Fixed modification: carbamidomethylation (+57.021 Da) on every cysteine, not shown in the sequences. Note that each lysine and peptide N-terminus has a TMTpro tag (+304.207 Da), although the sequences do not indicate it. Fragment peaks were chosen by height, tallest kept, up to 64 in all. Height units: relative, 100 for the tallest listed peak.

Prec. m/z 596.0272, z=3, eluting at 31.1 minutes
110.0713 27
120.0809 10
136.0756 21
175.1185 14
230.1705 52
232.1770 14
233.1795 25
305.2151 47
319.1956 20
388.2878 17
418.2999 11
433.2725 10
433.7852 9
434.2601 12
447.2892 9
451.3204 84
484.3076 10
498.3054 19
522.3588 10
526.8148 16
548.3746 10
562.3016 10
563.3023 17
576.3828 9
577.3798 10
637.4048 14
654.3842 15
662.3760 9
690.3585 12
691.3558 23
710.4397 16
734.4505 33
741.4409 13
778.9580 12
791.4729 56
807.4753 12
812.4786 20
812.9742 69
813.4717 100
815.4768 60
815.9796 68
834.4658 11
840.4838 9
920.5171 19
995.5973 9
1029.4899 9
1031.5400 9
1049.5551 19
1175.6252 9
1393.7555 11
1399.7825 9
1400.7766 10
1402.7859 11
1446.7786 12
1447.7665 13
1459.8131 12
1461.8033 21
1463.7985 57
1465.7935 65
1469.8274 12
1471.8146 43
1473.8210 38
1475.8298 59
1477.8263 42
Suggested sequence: KEEGPWK
How sure: very high
Other possibilities: n/a
PTMs: only the fixed ones; Explained intensity: 22%; From protein: Translation initiation factor IF-2, mitochondrial (MTIF2, P46199); Residues the ladder does not order: none
Fragment annotation: 451.3204 [y_1 +K]; 637.4048 [y_2 +W]; 734.4505 [y_3 +P]; 791.4729 [y_4 +G]; 920.5171 [y_5 +E]; 1049.5551 [y_6 +E]; 433.7852 [b_2++ +KE]; 995.5973 [b_3 +E]; 498.3054 [b_3++]; 526.8148 [b_4++ +G]; 1031.5400 [y_6-H2O]; 305.2151 [tag ion]

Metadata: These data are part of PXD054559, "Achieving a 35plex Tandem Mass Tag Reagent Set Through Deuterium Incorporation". Sampled organism(s): Homo sapiens. The sample: material: cells. Enzyme: trypsin. MS/MS fragmentation: HCD.